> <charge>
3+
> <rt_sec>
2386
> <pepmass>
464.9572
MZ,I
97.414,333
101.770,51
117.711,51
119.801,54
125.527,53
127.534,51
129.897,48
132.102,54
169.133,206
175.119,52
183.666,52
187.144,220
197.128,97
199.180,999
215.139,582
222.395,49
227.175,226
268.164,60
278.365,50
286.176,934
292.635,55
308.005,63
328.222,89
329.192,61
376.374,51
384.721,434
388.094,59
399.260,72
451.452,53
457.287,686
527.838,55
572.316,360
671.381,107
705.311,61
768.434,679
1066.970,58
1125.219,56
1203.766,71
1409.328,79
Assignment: LITLAIPVN[Deamidated]KPGR (secure, 99%)
Theoretical neutral mass: 1391.8500 Da; Share of listed intensity explained: 80%; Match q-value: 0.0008; Measured neutral mass: 1391.850 Da
Fragment annotation:
169.133,internal-PV-CO
175.119,y1
187.144,internal-IT-CO
197.128,internal-PV
199.180,a2
215.139,internal-IT
227.175,b2
268.164,internal-TLA-H2O
286.176,internal-TLA
328.222,b3
329.192,y3
384.721,y7 2+
399.260,internal-ITLA
457.287,y4
572.316,y5
671.381,y6
768.434,y7

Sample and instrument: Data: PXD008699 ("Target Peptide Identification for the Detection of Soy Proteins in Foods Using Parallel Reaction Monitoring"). The sample was obtained from Glycine max. The study sought target peptides for detecting soy protein in foods such as a cookie matrix using parallel reaction monitoring. Soy ingredients were extracted and digested and analysed by data-dependent discovery LC-MS/MS to find candidate peptides. Conditions of this sample: material: seed (soy ingredient); extract: Tris-HCl urea DTT PVPP buffer, tryptic digest. Peptides were generated by digestion with trypsin. Spectra from Q Exactive, fragmentation method HCD.